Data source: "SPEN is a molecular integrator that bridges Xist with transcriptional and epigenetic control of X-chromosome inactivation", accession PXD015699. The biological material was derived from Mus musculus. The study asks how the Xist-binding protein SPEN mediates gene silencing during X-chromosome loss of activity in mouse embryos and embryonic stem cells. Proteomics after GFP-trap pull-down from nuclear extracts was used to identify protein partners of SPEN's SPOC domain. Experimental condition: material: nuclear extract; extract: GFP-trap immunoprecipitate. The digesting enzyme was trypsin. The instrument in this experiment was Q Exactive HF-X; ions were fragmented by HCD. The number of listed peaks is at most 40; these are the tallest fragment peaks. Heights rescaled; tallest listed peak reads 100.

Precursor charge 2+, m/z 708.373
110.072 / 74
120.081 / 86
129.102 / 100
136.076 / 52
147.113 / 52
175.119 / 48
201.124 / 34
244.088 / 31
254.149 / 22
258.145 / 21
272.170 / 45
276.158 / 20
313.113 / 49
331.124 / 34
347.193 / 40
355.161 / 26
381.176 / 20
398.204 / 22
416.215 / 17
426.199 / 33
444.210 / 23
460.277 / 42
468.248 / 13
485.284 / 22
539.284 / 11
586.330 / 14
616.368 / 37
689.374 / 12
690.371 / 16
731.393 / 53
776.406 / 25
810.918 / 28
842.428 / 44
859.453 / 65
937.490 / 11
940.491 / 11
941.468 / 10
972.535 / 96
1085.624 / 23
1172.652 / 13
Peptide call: GDASLLQDGVLAEK (99%)
Formula: C60H102N16O23
Theoretical neutral mass: 1414.7304 Da
Intensity explained: 58%
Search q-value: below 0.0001
Organism: Mus musculus
Order not fixed by the main ion series: G1-A3, G9-V10
Annotated peaks:
  147.113 y1
  276.158 y2
  347.193 y3
  460.277 y4
  616.368 y6
  731.393 y7
  859.453 y8
  972.535 y9
  1085.624 y10
  1172.652 y11
  331.124 b4
  444.210 b5
  129.102 y1-H2O
  258.145 y2-H2O
  842.428 y8-NH3
  313.113 b4-H2O
  426.199 b5-H2O
  539.284 b6-H2O
  416.215 a5
  201.124 int SL